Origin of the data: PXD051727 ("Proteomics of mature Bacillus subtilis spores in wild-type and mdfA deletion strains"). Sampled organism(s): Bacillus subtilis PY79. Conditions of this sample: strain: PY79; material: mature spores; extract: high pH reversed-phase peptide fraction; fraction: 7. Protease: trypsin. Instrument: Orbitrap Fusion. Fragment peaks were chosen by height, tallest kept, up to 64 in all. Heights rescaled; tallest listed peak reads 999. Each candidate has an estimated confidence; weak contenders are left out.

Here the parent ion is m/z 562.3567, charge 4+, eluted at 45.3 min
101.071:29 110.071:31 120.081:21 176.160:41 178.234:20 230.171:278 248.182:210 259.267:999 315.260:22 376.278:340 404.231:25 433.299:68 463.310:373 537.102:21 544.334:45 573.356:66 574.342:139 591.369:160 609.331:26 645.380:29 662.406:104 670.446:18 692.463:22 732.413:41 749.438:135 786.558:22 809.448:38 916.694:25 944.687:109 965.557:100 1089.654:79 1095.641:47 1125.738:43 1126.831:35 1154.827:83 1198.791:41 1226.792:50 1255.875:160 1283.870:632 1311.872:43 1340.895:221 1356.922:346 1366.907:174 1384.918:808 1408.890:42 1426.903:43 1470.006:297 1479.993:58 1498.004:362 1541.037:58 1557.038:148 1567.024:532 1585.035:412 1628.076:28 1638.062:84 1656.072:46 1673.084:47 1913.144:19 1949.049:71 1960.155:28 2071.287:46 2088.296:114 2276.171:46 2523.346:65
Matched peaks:
imm(Q) 101.07
whole tag 230.17
y1 376.28
y2 463.31
y3-H2O 573.36
y3-NH3 574.34
y3 591.37
y4-NH3 645.38
y4 662.41
y5-NH3 732.41
y5 749.44
a2 916.69
b2 944.69
a4 1126.83
b4 1154.83
a5 1255.88
b5 1283.87
a6 1356.92
b6-H2O 1366.91
b6 1384.92
a7 1470.01
b7-H2O 1479.99
b7 1498.00
a8 1557.04
b8-H2O 1567.02
b8 1585.04
a9 1628.08
b9-H2O 1638.06
b9 1656.07
Suggested sequence: [TMT6plex]-K[TMT6plex]K[TMT6plex]PLETLSAQSK[TMT6plex], strong, 90%
Modified residues: a TMT 6/10/11-plex tag on the N-terminus, a TMT 6/10/11-plex tag on K1, a TMT 6/10/11-plex tag on K2 and a TMT 6/10/11-plex tag on K12 | Calculated mass: 2245.4181 Da | Precursor error: -9.1 ppm | Cleavages seen: 9 of 11 | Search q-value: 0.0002 | Source protein: Methylthioribose transporter (mtrA, Q797A7) | Neutral mass: 2245.398 Da